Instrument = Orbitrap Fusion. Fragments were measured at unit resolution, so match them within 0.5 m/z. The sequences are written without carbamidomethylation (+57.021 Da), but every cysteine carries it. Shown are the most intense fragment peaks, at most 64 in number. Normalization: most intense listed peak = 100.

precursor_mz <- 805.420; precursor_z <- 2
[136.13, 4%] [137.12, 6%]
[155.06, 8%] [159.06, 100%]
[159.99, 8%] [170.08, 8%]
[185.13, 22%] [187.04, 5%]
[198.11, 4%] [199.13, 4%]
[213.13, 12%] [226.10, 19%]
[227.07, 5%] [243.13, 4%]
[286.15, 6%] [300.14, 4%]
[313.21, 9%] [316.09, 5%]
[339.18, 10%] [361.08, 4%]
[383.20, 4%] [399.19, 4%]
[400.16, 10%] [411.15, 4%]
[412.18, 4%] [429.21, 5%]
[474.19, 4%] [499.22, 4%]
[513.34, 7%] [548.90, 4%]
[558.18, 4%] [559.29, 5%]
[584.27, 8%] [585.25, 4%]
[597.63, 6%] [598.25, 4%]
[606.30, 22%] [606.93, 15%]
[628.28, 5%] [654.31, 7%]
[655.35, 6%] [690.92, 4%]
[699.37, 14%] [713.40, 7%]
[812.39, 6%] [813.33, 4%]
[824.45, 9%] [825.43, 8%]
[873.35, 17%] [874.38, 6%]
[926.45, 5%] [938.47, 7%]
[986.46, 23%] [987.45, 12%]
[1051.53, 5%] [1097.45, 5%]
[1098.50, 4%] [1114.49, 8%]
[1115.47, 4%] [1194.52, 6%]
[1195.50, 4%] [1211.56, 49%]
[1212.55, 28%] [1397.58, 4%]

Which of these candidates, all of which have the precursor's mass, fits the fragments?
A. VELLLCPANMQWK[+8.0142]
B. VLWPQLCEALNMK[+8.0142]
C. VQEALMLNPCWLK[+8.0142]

Answer: B

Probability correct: 99%
Identified fragments: 137.12 (y(1)-H2O), 155.06 (y(1)), 159.06 (imm(W)), 185.13 (a(2)), 213.13 (b(2)), 286.15 (y(2)), 383.20 (y(3)-NH3), 399.19 (b(3)), 400.16 (y(3)), 513.34 (y(4)), 584.27 (y(5)), 585.25 (y(5)+i), 606.30 (b(5)-H2O), 699.37 (y(11)^2), 713.40 (y(6)), 873.35 (y(7)), 874.38 (y(7)+i), 986.46 (y(8)), 987.45 (y(8)+i), 1114.49 (y(9)), 1115.47 (y(9)+i), 1194.52 (y(10)-NH3), 1195.50 (y(10)-NH3+i), 1211.56 (y(10)), 1212.55 (y(10)+i), 1397.58 (y(11))